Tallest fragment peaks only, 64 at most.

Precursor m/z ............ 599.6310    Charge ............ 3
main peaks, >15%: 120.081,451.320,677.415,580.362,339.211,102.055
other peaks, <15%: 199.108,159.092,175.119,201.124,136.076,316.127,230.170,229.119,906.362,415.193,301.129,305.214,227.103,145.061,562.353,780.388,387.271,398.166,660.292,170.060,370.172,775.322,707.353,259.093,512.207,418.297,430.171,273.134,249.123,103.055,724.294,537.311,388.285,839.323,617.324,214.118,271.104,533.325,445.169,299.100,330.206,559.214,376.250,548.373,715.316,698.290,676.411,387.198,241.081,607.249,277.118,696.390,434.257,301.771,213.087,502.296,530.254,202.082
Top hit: SGGNVNWEEFPEK(+304.21)
Certainty: secure
Modifications: a TMTpro tag on K13 | Chemical formula: C74[13C]7H118N18[15N]2O26 | Share of listed intensity explained: 73% | Backbone bonds with an ion: 8 of 12 | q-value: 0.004 | Measured neutral mass: 1795.871 Da | Order taken from the database: S1-G2, N6-W7, E8-F10
Peaks accounted for: 102.055 (imm E), 120.081 (imm F), 145.061 (b2), 159.092 (imm W), 199.108 (PE-CO internal), 202.082 (b3), 214.118 (NV internal), 227.103 (PE internal), 241.081 (EE-H2O internal), 249.123 (EF-CO internal), 259.093 (EE internal), 273.134 (NW-CO internal), 277.118 (EF internal), 299.100 (b4-NH3), 301.129 (NW internal), 305.214 (tag ion), 316.127 (b4), 330.206 (y3-H2O^2), 339.211 (y3^2), 387.198 (a5), 398.166 (b5-NH3), 415.193 (b5), 430.171 (NWE internal), 445.169 (WEE internal), 451.320 (y1), 512.207 (b6-NH3), 559.214 (NWEE internal), 562.353 (y2-H2O), 580.362 (y2), 677.415 (y3), 698.290 (b7-NH3), 715.316 (b7)

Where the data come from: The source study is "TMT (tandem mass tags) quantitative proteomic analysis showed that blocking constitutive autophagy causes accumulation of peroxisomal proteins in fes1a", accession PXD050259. Source organism: Arabidopsis thaliana. The sample: material: seedlings; medium: MS solid medium. The digestion used trypsin. The peptide ions were fragmented by HCD; the mass spectrometer was Q Exactive HF.